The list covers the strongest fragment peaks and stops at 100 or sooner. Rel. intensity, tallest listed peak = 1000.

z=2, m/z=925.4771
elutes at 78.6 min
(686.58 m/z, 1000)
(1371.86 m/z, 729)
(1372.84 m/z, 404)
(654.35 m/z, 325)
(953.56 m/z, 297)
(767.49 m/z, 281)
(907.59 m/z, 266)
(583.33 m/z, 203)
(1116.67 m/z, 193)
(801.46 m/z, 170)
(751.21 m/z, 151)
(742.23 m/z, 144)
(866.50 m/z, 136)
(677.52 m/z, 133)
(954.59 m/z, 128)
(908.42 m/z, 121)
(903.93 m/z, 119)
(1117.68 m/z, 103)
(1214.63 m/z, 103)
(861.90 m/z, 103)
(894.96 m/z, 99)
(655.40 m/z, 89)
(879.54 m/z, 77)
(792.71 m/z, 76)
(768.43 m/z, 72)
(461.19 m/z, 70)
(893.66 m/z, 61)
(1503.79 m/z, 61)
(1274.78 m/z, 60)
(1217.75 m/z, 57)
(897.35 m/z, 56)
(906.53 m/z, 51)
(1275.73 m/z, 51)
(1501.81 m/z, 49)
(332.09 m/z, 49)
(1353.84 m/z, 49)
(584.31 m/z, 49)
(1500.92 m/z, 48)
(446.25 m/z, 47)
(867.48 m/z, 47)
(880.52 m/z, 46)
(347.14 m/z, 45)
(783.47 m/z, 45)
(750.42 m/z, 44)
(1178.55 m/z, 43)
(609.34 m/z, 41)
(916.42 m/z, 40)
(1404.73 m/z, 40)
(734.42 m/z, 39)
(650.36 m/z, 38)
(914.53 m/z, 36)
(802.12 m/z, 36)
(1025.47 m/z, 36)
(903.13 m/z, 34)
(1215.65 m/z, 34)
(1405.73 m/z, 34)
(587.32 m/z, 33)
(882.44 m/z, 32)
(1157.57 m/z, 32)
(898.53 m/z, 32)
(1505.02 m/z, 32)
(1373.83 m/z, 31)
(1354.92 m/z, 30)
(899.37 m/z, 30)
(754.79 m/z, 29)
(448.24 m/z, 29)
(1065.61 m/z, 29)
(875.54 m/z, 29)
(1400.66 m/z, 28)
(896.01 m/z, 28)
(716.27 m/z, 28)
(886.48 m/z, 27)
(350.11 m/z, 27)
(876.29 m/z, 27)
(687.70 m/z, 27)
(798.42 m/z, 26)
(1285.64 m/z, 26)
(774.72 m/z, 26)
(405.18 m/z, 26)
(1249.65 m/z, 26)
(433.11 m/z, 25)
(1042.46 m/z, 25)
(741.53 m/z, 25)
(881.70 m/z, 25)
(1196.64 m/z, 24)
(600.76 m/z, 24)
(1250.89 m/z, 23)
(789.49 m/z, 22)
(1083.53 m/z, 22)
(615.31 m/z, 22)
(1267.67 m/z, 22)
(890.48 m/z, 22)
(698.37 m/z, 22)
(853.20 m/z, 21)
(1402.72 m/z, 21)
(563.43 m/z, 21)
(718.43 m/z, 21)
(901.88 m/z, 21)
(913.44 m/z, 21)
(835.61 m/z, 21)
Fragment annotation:
b3-18: 332.09
y3: 347.14
b3: 350.11
y4: 446.25
b4-18: 461.19
y5: 583.33
y5 isotope: 584.31
b6-18: 615.31
y6: 654.35
y6 isotope: 655.40
y13-18(2+): 677.52
y13(2+): 686.58
b7-18: 716.27
b7: 734.42
y7-17: 750.42
y14(2+): 751.21
y7: 767.49
y7 isotope: 768.43
y15(2+): 801.46
y8: 866.50
y8 isotope: 867.48
b8: 897.35
b8 isotope: 898.53
y9: 953.56
y9 isotope: 954.59
b10: 1083.53
y10: 1116.67
y10 isotope: 1117.68
b11-18: 1178.55
b11: 1196.64
y11: 1217.75
b12-18: 1249.65
b12: 1267.67
y12: 1274.78
y12 isotope: 1275.73
y13: 1371.86
y13 isotope: 1372.84
b13: 1404.73
b13 isotope: 1405.73
b14: 1503.79
Match: TFTEPGTYSVIAHVTAR
P(correct): 0.99
Elemental formula: C83H128N22O26
Precursor error: +1.4 ppm
Bond coverage: 13 of 16
From protein: YtkA-like domain-containing protein (HNR31_001013, A0A7V9Z5B5)
Neutral mass: 1848.940 Da

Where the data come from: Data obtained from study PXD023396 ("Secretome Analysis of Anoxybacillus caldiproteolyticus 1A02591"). This one is from Thermaerobacillus caldiproteolyticus. Sample details: strain: 1A02591; material: culture supernatant (secretome); medium: casein medium (0.3% casein, 0.2% yeast extract, artificial seawater, pH 7.5); time: 12 h growth at 55°C; extract: TCA/acetone precipitated proteins, trypsin digest; genome: JAEILW000000000. Digest: trypsin. The fragmentation method was CID, and the measurements were made on LTQ Orbitrap Elite. Fragment m/z values are accurate only to about 0.5.